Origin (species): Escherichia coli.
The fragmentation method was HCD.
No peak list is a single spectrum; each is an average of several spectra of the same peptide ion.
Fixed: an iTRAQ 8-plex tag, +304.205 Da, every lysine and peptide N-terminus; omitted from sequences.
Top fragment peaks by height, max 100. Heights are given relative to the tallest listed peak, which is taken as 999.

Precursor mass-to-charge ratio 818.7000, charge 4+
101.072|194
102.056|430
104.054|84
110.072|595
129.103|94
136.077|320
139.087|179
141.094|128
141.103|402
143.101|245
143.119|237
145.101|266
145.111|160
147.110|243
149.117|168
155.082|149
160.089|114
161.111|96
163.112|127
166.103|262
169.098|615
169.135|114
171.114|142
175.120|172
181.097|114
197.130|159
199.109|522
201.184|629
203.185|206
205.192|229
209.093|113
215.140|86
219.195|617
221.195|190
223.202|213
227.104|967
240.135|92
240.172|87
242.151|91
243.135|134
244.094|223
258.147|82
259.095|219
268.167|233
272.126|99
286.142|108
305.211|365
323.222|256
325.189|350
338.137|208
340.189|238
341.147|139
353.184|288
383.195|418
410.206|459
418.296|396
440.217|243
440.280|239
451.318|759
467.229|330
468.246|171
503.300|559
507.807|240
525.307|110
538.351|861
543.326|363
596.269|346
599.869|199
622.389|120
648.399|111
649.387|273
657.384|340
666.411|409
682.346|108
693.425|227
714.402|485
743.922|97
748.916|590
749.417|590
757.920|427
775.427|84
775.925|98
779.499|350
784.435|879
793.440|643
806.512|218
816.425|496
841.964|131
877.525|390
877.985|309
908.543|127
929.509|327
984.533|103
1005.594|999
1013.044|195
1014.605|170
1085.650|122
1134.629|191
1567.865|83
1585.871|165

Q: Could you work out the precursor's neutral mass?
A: The neutral mass is 3270.771 Da, from (m/z − 1.00728) × 4.

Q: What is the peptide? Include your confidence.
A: LGFAIAHALDNSAPAVDGIEPELQSK (confident)

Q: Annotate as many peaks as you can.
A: y6 at 1005.594, int(EP) at 227.104, b13-H2O 2+ at 784.435, y2 at 538.351, y1 at 451.318, b13 2+ at 793.440, int(AP) at 169.098, imm. H at 110.072, b12-H2O 2+ at 748.916, b12-H2O 2+ M+1 at 749.417, y6 2+ at 503.300, int(EP-CO) at 199.109, b11 2+ at 714.402, imm. E at 102.056, b12 2+ at 757.920, int(PAVD) at 383.195, y3 at 666.411, int(AP-CO) at 141.103, b1 at 418.296, tag ion at 305.211, b8 2+ at 543.326, y4 at 779.499, b10 2+ at 657.384, y3-NH3 at 649.387, int(PAVDG) at 440.217, b7 2+ at 507.807, int(IEP) at 340.189, int(AV-CO) at 143.119, int(PAV) at 268.167, b4 at 693.425, b5 at 806.512, b9 2+ at 599.869, b18 2+ at 1013.044, imm. Q at 101.072, y7 at 1134.629, int(PELQ) at 468.246, b7 at 1014.605, b13 at 1585.871, int(AV) at 171.114, int(IE) at 243.135, b14 2+ at 841.964, y5 at 908.543, b8 at 1085.650, b3 at 622.389, int(EP-H2O) at 209.093, y3-H2O at 648.399, int(AVD) at 286.142, b17 2+ at 984.533, int(VDG) at 272.126, int(APA) at 240.135, int(LQ) at 242.151, int(IE-CO) at 215.140, b13-H2O at 1567.865

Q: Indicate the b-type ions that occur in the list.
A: b1, b3, b4, b5, b7, b8, b9, b10, b11, b12, b13, b14, b17 and b18.

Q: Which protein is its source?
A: NADH-quinone oxidoreductase subunit G (nuoG, P33602), residues 457 to 482.